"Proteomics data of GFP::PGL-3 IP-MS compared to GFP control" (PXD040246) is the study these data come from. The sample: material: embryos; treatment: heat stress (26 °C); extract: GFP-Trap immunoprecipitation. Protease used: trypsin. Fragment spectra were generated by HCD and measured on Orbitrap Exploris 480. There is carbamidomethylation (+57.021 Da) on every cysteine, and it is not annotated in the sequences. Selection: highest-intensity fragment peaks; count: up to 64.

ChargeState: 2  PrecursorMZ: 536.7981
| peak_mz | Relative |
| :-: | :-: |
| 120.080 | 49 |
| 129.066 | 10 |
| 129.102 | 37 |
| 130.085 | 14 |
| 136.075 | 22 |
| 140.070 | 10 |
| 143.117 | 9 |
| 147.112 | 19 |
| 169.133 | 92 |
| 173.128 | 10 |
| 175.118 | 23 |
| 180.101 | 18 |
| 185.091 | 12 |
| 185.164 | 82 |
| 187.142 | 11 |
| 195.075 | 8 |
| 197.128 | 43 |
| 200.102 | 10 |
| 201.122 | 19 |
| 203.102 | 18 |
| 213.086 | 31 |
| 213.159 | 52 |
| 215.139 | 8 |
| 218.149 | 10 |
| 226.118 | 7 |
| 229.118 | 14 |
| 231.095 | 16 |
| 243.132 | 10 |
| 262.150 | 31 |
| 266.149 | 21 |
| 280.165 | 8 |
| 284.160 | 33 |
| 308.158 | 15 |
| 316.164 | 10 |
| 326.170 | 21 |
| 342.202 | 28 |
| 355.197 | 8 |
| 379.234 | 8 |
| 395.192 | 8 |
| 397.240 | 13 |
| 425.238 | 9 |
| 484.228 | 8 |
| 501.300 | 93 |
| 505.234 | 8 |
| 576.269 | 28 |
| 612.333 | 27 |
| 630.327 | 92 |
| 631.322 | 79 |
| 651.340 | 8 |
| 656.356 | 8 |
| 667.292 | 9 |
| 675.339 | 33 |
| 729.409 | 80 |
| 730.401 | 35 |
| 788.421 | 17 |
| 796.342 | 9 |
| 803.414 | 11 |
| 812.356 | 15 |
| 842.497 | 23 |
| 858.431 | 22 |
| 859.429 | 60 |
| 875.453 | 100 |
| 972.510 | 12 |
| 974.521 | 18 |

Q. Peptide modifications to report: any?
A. No reportable modification.

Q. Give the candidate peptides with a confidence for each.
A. ETIVEPSVAK
Assignment confidence: 99%
Close rivals: none found

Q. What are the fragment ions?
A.
y(1)-18 129.10
y(1)-17 130.09
y(1) 147.11
y(2)-17 201.12
a(2) 203.10
b(2)-18 213.09
y(2) 218.15
b(2) 231.10
int PSV-18 266.15
int PSV 284.16
b(3)-18 326.17
int IVE 342.20
int PSVA 355.20
b(4)-18 425.24
y(5) 501.30
y(6)-18 612.33
b(6)-18 651.34
y(7) 729.41
y(8) 842.50

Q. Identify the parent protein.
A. Exocyst complex component 5 (sec-10, Q18406), residues 465 to 474.